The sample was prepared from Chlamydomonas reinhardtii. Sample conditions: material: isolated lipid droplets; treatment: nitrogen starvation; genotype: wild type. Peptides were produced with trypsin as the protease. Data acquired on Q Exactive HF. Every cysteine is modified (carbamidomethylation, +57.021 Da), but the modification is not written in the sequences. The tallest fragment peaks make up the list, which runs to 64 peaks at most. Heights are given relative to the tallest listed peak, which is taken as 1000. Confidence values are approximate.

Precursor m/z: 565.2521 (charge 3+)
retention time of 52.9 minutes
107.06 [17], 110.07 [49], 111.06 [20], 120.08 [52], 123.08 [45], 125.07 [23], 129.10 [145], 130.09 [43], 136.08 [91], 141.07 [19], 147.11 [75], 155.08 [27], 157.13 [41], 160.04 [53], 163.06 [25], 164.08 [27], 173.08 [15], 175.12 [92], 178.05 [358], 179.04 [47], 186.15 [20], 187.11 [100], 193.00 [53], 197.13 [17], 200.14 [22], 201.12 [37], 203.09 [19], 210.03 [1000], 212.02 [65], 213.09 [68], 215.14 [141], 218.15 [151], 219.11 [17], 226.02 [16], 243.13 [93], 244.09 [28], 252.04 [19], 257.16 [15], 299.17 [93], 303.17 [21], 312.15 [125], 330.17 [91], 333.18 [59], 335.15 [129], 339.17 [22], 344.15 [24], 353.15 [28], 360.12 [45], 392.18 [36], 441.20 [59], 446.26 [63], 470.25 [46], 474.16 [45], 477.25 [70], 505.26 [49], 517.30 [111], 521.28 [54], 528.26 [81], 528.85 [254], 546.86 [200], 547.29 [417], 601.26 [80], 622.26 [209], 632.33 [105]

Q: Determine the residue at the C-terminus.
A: Lysine (K).

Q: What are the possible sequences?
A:
  LESVPDM(ox)NCDALDAK - 0.99

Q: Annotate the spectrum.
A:
  129.10 y1-H2O
  130.09 y1-NH3
  147.11 y1
  200.14 y2-H2O
  201.12 y2-NH3
  215.14 a2
  218.15 y2
  243.13 b2
  312.15 b3-H2O
  330.17 b3
  333.18 y3
  446.26 y4
  517.30 y5
  632.33 y6

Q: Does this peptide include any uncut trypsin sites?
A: Count: 0.